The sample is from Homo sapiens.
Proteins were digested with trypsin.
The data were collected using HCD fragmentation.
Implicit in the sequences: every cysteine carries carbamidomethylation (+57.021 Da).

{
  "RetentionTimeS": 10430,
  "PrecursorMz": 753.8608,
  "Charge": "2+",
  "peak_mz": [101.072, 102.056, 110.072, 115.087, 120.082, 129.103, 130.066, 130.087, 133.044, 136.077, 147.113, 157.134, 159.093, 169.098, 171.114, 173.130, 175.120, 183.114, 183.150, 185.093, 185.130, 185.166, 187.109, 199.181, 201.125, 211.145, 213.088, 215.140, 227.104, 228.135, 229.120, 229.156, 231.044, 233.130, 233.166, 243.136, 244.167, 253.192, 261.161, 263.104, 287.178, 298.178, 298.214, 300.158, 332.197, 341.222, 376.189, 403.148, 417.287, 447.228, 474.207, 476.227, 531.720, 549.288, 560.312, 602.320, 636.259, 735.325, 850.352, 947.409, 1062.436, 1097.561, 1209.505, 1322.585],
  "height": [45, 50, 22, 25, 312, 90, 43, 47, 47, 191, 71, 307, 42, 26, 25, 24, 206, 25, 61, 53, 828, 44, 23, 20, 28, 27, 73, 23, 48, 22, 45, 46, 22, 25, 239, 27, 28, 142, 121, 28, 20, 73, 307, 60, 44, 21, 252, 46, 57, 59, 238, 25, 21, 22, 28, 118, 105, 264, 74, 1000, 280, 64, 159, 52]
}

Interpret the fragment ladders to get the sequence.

The precursor m/z of 753.8608 at charge 2+ translates to a neutral mass of 1505.707 Da.

y series, read from the C-terminus, starting from water plus a proton (19.018):
y1 175.120: +156.102 = R
y3 476.227: +301.107 = a gap that could be D + W
y4 636.259: +160.032 = C(+57.02)
y5 735.325: +99.066 = V
y6 850.352: +115.027 = D
y7 947.409: +97.057 = P
y8 1062.436: +115.027 = tentatively D
y9 1209.505: +147.069 = F
y10 1322.585: +113.080 = L/I
Remaining mass between the last y ion and MH+: 184.13 = a gap that could be A + L/I

In the b series, reading runs from the N-terminus and begins at a proton (1.007):
b2 185.130: +184.123 = a gap that could be A + L/I
b3 298.214: +113.084 = L/I
b5 560.312: +262.098 = a gap that could be D + F, or M + M

So far the sequence reads [184.123]LF[115.027]PDVC[301.107]R, with masses in place of the unread parts. Any L could be I.

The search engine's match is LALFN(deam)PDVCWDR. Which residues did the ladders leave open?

Gap 184.123 -> LA (184.121)
Gap 115.027 -> N(deam) (115.027)
Gap 301.107 -> WD (301.106)
The peptide's calculated mass is 1505.697 Da.

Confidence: 99%
Interpreted peaks:
- F immonium, 120.082
- C(cam) immonium, 133.044
- a(2), 157.134
- W immonium, 159.093
- y(1), 175.120
- int. N(deam)P-CO, 185.093
- b(2), 185.130
- int. N(deam)P, 213.088
- int. LF-CO, 233.166
- int. LF, 261.161
- int. FN(deam), 263.104
- b(3), 298.214
- int. ALF, 332.197
- int. LFN(deam), 376.189
- int. ALFN(deam), 447.228
- y(7)²⁺, 474.207
- y(3), 476.227
- y(8)²⁺, 531.720
- b(5), 560.312
- y(4), 636.259
- y(5), 735.325
- y(6), 850.352
- y(7), 947.409
- y(8), 1062.436
- y(9), 1209.505
- y(10), 1322.585